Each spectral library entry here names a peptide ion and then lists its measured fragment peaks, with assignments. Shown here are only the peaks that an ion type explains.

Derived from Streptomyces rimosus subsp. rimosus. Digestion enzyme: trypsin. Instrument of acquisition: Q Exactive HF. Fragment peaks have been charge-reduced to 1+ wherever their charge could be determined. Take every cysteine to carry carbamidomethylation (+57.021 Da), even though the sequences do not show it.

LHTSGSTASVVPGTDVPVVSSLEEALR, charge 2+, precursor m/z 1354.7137
251.151	7	b2
352.199	3	b3
359.240	2	y3
421.226	2	b4-H2O
488.284	2	y4
565.272	2	b6-H2O
583.284	2	b6
666.317	3	b7-H2O
684.334	1	b7
737.363	5	b8-H2O
755.372	7	b8
817.448	1	y7
824.397	4	b9-H2O
842.403	7	b9
904.483	3	y8
913.475	2	a10
923.459	14	b10-H2O
941.473	13	b10
1003.548	2	y9
1012.539	2	a11
1022.533	6	b11-H2O
1040.539	38	b11
1199.673	10	y11
1298.177	1	y26^2
1298.730	14	y12
1345.714	4	precursor-H2O^2
1410.692	2	b15
1413.754	2	y13
1509.755	2	b16
1571.818	2	y15
1650.860	4	y16-H2O
1668.884	100	y16
1767.954	24	y17
1867.034	5	y18
1954.079	8	y19
2025.093	4	y20
2126.126	3	y21
2270.197	1	y23
2357.210	4	y24
2458.243	1	y25
Conf.: firm, 99%